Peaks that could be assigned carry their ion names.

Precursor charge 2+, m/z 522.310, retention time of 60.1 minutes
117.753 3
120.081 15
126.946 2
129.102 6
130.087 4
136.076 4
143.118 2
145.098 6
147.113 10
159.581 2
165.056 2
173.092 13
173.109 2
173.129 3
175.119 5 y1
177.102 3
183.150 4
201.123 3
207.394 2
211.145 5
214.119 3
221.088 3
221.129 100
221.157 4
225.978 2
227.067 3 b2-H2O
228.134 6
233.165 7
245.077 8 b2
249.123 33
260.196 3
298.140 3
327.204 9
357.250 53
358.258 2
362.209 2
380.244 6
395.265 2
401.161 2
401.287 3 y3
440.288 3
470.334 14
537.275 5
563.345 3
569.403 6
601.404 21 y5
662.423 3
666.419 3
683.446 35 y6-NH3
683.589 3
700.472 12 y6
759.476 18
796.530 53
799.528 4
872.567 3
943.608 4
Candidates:
- EDVVSLLIR (prob. 98%)
Modifications: none; Formula: C46H82N12O15; Order not fixed by the main ion series: E1-D2, S5-L6
Apparently also in the isolation window: TFINVLPLK (2+, m/z 522.83): y1 147.11, b2 249.12, y2 260.20, y3 357.25, b3 362.21, y4 470.33, y5 569.40, y7 796.53

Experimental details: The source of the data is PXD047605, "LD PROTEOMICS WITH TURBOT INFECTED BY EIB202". This sample is of Scophthalmus maximus origin. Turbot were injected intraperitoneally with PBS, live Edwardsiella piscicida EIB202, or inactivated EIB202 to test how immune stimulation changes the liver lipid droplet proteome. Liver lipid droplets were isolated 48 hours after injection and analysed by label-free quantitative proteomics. Sample details: material: liver lipid droplets; time: 48 hours post-injection; treatment: PBS injection (control). Digest: trypsin. Instrument: Q Exactive HF; fragmentation: HCD.